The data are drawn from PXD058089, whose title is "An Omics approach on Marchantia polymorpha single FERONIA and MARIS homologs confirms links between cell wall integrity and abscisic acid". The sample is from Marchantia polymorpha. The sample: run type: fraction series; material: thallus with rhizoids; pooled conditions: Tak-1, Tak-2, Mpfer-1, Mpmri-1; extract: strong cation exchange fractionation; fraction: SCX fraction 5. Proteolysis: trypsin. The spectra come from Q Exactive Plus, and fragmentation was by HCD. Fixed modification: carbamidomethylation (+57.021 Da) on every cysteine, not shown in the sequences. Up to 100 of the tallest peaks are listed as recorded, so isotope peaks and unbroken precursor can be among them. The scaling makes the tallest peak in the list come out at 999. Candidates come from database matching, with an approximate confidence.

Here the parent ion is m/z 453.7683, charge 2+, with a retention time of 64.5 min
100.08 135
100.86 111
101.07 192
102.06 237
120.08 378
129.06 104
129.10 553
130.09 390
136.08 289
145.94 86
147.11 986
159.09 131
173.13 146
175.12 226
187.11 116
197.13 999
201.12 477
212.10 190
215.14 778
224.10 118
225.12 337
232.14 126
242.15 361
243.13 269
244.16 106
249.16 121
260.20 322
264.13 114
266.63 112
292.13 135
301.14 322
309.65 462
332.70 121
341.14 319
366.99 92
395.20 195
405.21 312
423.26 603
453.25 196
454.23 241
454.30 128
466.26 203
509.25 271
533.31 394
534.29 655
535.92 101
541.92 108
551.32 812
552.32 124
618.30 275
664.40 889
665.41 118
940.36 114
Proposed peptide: ELIQYLK
How sure: very strong, 98%
Chemical formula: C43H71N9O12 | Precursor mass error: -0.2 ppm | Share of listed intensity explained: 59% | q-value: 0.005 | Observed mass: 905.522 Da
Matched peaks: 147.11 is y1; 664.40 is y5; 551.32 is y4; 215.14 is a2; 534.29 is y4-NH3; 423.26 is y3; 129.10 is y1-H2O; 533.31 is y4-H2O; 130.09 is y1-NH3; 242.15 is IQ internal; 225.12 is b2-H2O; 260.20 is y2; 405.21 is IQY internal; 136.08 is immonium Y; 243.13 is b2; 102.06 is a1; 466.26 is b4-H2O; 101.07 is immonium Q; 292.13 is QY internal; 552.32 is y4 M+1; 332.70 is y5^2; 665.41 is y5 M+1; 264.13 is QY-CO internal